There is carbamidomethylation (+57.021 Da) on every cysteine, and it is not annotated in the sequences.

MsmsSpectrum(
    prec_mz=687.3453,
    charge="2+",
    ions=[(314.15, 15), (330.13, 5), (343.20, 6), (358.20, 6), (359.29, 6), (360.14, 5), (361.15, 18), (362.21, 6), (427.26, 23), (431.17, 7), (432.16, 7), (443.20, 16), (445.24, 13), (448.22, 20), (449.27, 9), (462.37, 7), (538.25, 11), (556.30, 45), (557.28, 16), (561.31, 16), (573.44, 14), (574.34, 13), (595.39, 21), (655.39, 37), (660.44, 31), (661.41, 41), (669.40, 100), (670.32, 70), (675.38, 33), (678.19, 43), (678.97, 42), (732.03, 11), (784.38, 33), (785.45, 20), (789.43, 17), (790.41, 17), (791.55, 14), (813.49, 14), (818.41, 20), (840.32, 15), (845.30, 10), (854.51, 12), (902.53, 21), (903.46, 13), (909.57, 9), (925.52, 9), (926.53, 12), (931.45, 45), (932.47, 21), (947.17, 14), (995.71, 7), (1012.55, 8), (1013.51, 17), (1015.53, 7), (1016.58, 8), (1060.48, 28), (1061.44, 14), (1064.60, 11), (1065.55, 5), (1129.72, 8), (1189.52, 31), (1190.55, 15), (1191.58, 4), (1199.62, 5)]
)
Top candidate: IAEEFEVELER(+10.01), 99%
Formula: C54[13C]6H94N10[15N]4O22
Calculated mass: 1372.6750 Da
Precursor error: +0.8 ppm
Share of listed intensity explained: 38%
Bonds covered: 6 of 10
Residues whose order the peaks leave open: I1-A2, L9-R11
Ions assigned: y3 +LER(+10.01) 427.26 | y4 +E 556.30 | y5 +V 655.39 | y6 +E 784.38 | y7 +F 931.45 | y9 +EE 1189.52 | y9²⁺ 595.39 | b4 443.20 | b7 +FEV 818.41 | y4-H2O 538.25 | a7 790.41 | y2 or b3 314.15 | y8 or b9 1060.48 | precursor-H2O²⁺ 678.19 | y4 iso1 557.28 | y6 iso1 785.45 | y7 iso1 932.47 | y9 iso1 1190.55

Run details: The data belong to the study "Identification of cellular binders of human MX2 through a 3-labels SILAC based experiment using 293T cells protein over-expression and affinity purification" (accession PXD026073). Species of origin: Homo sapiens. Sample conditions: strain: 293T; material: cell lysate; extract: streptavidin affinity purification. The protease used was trypsin. Instrument | LTQ Orbitrap Velos. Fragment masses are of low resolution, good to about 0.5 m/z.